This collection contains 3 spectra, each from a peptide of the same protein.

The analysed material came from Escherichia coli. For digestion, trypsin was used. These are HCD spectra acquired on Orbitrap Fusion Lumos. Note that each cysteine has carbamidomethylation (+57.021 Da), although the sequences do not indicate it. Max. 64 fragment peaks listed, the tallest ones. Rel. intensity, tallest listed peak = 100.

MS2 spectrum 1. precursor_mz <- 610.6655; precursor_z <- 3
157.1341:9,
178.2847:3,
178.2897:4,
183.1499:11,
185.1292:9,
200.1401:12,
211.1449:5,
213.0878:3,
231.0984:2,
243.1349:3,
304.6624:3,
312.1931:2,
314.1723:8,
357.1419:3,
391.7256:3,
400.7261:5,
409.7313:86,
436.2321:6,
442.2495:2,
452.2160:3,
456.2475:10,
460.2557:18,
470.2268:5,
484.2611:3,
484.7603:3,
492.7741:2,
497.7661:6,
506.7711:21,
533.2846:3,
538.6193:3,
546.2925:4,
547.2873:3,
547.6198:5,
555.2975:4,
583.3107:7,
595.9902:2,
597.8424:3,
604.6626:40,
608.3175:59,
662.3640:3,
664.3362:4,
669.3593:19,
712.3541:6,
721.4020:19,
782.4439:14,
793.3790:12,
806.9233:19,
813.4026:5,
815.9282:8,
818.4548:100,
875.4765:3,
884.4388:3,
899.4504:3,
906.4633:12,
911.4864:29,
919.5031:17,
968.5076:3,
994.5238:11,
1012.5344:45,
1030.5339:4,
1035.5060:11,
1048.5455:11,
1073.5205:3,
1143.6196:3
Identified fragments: 818.4548 is y7 | 409.7313 is y7²⁺ | 608.3175 is y5 | 1012.5344 is b10 | 604.6626 is precursor-H2O³⁺ | 911.4864 is b9 | 506.7711 is b10²⁺ | 669.3593 is b7 | 806.9233 is y15-H2O²⁺ | 721.4020 is y6 | 460.2557 is y8²⁺ | 919.5031 is y8 | 782.4439 is b8 | 200.1401 is b2 | 994.5238 is b10-H2O | 183.1499 is internal PI-CO | 1048.5455 is y9 | 456.2475 is b9²⁺ | 815.9282 is y15²⁺ | 583.3107 is internal PDGSII | 497.7661 is b10-H2O²⁺ | 436.2321 is y3 | 211.1449 is internal PI | 470.2268 is internal PDGSI | 400.7261 is y7-H2O²⁺ | 555.2975 is b11²⁺ | 546.2925 is b11-H2O²⁺ | 1030.5339 is y9-H2O | 243.1349 is internal IE | 213.0878 is internal PD | 662.3640 is b13²⁺ | 452.2160 is b5-NH3 | 1143.6196 is y10-H2O | 304.6624 is y5²⁺ | 357.1419 is internal PDGS | 391.7256 is b8²⁺ | 312.1931 is internal TPI | 231.0984 is internal ET
Match: AKPDGSIIETPITANFR (99%)

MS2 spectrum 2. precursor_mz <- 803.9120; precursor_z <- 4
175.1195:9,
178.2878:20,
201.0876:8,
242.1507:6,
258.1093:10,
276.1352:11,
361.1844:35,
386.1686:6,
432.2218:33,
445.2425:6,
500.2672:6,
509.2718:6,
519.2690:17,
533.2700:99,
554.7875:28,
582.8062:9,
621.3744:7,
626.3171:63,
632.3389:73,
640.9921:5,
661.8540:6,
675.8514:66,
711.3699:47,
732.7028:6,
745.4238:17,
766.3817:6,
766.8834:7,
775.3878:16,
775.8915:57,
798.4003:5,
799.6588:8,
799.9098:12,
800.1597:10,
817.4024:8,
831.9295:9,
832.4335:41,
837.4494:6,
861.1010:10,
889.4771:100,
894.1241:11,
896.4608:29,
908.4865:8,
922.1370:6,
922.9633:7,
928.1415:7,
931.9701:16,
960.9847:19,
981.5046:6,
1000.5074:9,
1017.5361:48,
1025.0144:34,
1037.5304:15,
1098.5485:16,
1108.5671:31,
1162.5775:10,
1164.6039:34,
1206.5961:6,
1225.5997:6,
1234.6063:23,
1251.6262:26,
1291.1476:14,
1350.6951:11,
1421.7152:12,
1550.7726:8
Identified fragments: 889.4771 is y9 | 533.2700 is y5 | 632.3389 is y6 | 675.8514 is b12²⁺ | 626.3171 is b11²⁺ | 775.8915 is b14²⁺ | 1017.5361 is y10 | 711.3699 is b13²⁺ | 832.4335 is b15²⁺ | 361.1844 is y3 | 1164.6039 is y11 | 1025.0144 is b18²⁺ | 432.2218 is y4 | 1108.5671 is b10 | 896.4608 is b16²⁺ | 554.7875 is b10²⁺ | 1251.6262 is b11 | 1234.6063 is b22²⁺ | 960.9847 is b17²⁺ | 745.4238 is y7 | 519.2690 is b9²⁺ | 775.3878 is y14²⁺ | 1098.5485 is b19²⁺ | 931.9701 is y17²⁺ | 1037.5304 is b9 | 1291.1476 is b23²⁺ | 799.9098 is precursor-NH3⁴⁺ isotope | 276.1352 is internal QF | 1350.6951 is b12 | 894.1241 is b24³⁺ | 861.1010 is b23³⁺ | 800.1597 is precursor-NH3⁴⁺ 2nd isotope | 258.1093 is internal QE | 1162.5775 is b20²⁺ | 831.9295 is y15²⁺ | 175.1195 is y1 | 1000.5074 is y10-NH3 | 582.8062 is y11²⁺ | 201.0876 is internal EA | 1550.7726 is b14 | 799.6588 is precursor-NH3⁴⁺ | 908.4865 is b8 | 621.3744 is b5 | 766.8834 is b14-H2O²⁺ | 922.9633 is y17-H2O²⁺ | 981.5046 is y18²⁺ | 386.1686 is internal QEQ | 500.2672 is y10-H2O²⁺ | 1225.5997 is b22-H2O²⁺ | 766.3817 is y14-H2O²⁺ | 509.2718 is y10²⁺ | 732.7028 is b19³⁺ | 837.4494 is b7 | 242.1507 is internal IQ | 445.2425 is y9²⁺ | 640.9921 is b17³⁺
Match: KHEIISEAEAE(+14.02)VAEIQEQFQSGLVTAGER (90%)

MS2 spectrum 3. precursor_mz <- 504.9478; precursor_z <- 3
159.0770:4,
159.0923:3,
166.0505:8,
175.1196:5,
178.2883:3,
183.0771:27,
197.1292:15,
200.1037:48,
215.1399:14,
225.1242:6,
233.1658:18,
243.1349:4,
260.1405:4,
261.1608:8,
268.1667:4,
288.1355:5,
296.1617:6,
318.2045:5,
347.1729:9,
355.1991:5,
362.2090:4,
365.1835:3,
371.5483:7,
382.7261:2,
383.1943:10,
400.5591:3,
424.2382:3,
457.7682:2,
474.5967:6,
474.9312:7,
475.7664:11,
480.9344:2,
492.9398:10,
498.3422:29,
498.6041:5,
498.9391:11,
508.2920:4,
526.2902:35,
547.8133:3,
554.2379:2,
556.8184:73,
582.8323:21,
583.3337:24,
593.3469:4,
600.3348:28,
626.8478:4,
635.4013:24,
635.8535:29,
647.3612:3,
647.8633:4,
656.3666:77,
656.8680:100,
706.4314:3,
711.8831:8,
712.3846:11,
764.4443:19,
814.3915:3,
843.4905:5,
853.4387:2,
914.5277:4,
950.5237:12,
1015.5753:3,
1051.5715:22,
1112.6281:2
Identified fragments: 556.8184 is y9²⁺ | 635.8535 is y11²⁺ | 600.3348 is y10²⁺ | 215.1399 is a2 | 498.9391 is precursor-H2O³⁺ | 383.1943 is b4-H2O | 296.1617 is b3-H2O | 225.1242 is b2-H2O | 843.4905 is y6 | 626.8478 is y11-H2O²⁺ | 914.5277 is y7 | 508.2920 is y8²⁺ | 593.3469 is y4 | 243.1349 is b2 | 1015.5753 is y8 | 424.2382 is y11³⁺ | 159.0923 is imm. W | 706.4314 is y5 | 547.8133 is y9-H2O²⁺ | 400.5591 is y10³⁺ | 457.7682 is y7²⁺ | 1112.6281 is y9
Match: ELASPTAHIWFLK (99%)

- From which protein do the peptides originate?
  DNA-directed RNA polymerase subunit beta' (rpoC, P0A8T8).

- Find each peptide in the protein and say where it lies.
  ELASPTAHIWFLK (106-118), KHEIISEAEAEVAEIQEQFQSGLVTAGER (650-678), AKPDGSIIETPITANFR (748-764).

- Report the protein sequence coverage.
  Of 1407 residues, they cover 59 (4%).